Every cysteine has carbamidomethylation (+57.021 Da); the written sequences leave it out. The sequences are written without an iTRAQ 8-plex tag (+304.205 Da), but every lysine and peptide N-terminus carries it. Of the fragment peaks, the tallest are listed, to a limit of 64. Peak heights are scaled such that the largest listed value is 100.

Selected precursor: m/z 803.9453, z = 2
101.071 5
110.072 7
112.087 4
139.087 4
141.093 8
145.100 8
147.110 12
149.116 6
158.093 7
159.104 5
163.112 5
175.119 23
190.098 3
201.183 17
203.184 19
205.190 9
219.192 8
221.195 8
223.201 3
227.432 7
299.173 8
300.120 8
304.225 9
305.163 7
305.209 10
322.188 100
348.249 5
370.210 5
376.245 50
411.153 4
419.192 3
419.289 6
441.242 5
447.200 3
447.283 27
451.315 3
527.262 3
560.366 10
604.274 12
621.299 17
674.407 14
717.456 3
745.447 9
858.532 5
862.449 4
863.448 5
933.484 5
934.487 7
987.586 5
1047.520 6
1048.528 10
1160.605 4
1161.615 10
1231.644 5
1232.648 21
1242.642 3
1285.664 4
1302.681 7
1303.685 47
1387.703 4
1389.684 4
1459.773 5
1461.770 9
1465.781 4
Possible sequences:
- AALNALQPSDFR, high, 99%
Modified residues: only the fixed ones; Formula: C64[13C]7H115N20[15N]O21; Monoisotopic mass: 1605.8782 Da; Mass error: -1.3 ppm; Cleavages seen: 9 of 11; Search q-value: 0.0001; Measured neutral mass: 1605.876 Da; Residues whose order the peaks leave open: P8-D10
Peak annotations: 322.188 y2+, 376.245 b1+, 447.283 b2+, 175.119 y1+, 621.299 y5+, 674.407 b4+, 604.274 y5-NH3+, 305.209 cleaved tag, 560.366 b3+, 745.447 b5+, 300.120 internal-PSD, 299.173 internal-ALN, 158.093 y1-NH3+, 305.163 y2-NH3+, 419.289 a2+, 1047.520 y9+, 858.532 b6+, 1231.644 y11+, 348.249 a1+, 370.210 internal-ALNA, 101.071 imm Q, 933.484 y8+, 862.449 y7+, 112.087 imm R-NH3, 1160.605 y10+, 717.456 a5+

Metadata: The sample comes from Capra hircus. Sample conditions: strain: Anhui white goat; material: ovary; itraq mix: prepubertal and pubertal ovaries. Cleavage enzyme: trypsin. Spectra from Q Exactive HF.